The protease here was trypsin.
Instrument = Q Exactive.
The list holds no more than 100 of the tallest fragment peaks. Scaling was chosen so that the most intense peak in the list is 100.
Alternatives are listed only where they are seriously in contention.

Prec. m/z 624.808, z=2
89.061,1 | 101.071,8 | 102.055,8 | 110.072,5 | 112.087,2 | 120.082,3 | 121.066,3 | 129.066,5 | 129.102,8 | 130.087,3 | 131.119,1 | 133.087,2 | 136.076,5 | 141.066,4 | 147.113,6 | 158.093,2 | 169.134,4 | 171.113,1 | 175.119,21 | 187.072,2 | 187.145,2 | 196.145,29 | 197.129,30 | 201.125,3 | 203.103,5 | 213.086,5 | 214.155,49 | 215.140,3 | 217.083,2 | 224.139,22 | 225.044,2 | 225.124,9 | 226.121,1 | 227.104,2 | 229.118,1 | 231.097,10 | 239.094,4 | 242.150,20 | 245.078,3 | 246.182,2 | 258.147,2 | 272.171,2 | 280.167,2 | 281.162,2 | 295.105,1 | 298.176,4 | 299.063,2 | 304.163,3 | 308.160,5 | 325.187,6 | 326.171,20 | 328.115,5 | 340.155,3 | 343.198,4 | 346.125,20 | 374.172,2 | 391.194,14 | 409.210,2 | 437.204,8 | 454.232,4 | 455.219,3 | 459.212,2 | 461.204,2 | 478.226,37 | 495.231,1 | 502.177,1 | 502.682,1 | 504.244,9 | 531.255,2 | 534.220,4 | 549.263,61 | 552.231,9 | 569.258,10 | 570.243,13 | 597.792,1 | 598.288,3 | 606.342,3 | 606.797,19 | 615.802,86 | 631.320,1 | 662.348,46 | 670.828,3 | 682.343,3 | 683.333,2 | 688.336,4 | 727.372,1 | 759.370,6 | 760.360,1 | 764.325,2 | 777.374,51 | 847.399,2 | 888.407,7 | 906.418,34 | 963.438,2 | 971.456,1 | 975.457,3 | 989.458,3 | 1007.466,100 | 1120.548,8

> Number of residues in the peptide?
11 residues in total.

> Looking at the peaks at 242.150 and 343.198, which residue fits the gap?
Spacing 101.048 -> threonine (T), residue mass 101.048.

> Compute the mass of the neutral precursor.
1247.601 Da, obtained as 2 × (m/z − 1.00728).

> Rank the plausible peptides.
QLTEDLASSER 99%

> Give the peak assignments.
101.071 a1, 102.055 imm(E), 112.087 imm(R-17), 158.093 y1-17, 175.119 y1, 187.145 int LT-28, 197.129 int LT-18, 201.125 int DL-28, 203.103 int TE-28, 213.086 int TE-18, 214.155 a2, 215.140 int LT, 217.083 int SE, 224.139 b2-18, 225.124 b2-17, 229.118 int DL, 231.097 int TE, 242.150 b2, 245.078 int ED, 304.163 y2, 325.187 b3-18, 326.171 b3-17, 328.115 int TED-18, 343.198 b3, 346.125 int TED, 391.194 y3, 454.232 b4-18, 455.219 b4-17, 459.212 int LTED, 461.204 y4-17, 478.226 y4, 495.231 y9-18^2, 531.255 y5-18, 549.263 y5, 569.258 b5-18, 570.243 b5-17, 615.802 prec-18^2, 662.348 y6, 682.343 b6-18, 759.370 y7-18, 777.374 y7, 888.407 y8-18, 906.418 y8, 989.458 y9-18, 1007.466 y9, 1120.548 y10

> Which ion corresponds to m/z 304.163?
m/z 304.163 is assigned as y2, that is, the last 2 residues (ER), charge 1+.

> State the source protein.
Myosin heavy chain, non-muscle (zip, Q99323), residues 1775 to 1785 (shared; other genes: 1).